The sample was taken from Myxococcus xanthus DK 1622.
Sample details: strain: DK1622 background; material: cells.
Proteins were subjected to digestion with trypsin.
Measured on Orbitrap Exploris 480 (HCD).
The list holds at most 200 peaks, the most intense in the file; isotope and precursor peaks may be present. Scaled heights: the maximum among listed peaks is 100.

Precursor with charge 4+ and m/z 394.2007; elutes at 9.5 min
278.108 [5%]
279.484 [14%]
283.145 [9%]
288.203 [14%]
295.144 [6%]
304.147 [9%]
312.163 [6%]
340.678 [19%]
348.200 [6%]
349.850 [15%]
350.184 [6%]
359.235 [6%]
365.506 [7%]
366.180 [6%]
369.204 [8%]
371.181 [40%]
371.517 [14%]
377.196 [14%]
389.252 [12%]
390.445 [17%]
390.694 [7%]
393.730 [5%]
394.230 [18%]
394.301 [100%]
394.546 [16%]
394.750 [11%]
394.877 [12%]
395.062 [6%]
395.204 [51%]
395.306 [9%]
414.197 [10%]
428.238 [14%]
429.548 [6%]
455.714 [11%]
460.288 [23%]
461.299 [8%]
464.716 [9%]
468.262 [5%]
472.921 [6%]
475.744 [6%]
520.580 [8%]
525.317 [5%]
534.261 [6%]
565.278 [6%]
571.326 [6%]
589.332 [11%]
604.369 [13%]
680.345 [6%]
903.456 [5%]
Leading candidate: VRHDTAM(ox)TGEATLR [confident, 99%]
Mass error: +3.7 ppm
Share of listed intensity explained: 19%
Backbone bonds with an ion: 7 of 13
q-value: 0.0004
Peak annotations:
y2: 288.203
y3: 389.252
y4: 460.288
y5: 589.332
b6: 680.345
b6++: 340.678
b7++: 414.197
b8++: 464.716
y5-H2O: 571.326
b8-H2O++: 455.714